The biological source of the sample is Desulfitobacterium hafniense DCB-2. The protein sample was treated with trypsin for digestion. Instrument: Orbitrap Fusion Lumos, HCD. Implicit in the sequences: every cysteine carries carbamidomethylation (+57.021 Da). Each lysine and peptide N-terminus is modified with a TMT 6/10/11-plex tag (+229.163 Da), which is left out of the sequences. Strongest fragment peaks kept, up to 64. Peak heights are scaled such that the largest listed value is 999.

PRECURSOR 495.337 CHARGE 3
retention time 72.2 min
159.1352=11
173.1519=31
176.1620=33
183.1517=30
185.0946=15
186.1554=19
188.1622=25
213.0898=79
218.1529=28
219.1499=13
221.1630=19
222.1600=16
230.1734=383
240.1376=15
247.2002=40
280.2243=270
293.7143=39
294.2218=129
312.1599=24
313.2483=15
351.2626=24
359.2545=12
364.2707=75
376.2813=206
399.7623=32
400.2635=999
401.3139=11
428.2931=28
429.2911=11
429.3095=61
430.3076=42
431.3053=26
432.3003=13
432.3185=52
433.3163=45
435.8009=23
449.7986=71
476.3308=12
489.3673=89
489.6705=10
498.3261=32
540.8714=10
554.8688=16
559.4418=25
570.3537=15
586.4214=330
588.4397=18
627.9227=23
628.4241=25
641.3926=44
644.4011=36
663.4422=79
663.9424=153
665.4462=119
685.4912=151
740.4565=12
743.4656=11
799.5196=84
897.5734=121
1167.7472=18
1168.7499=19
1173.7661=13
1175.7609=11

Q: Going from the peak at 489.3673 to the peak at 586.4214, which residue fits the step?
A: The spacing of 97.0541 matches proline (P), whose residue mass is 97.0528.

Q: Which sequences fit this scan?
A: KPDVPLK
Chance of being right: 0.95

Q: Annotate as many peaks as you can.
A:
m/z 185.09: internal PD-CO
m/z 213.09: internal PD
m/z 230.17: whole tag
m/z 293.71: y3^2+
m/z 294.22: b1^2+
m/z 312.16: internal PDV
m/z 359.25: y1-NH3
m/z 376.28: y1
m/z 400.26: b3^2+
m/z 449.80: b4^2+
m/z 489.37: y2
m/z 498.33: b5^2+
m/z 554.87: b6^2+
m/z 559.44: a1
m/z 586.42: y3
m/z 685.49: y4
m/z 799.52: b3
m/z 897.57: y6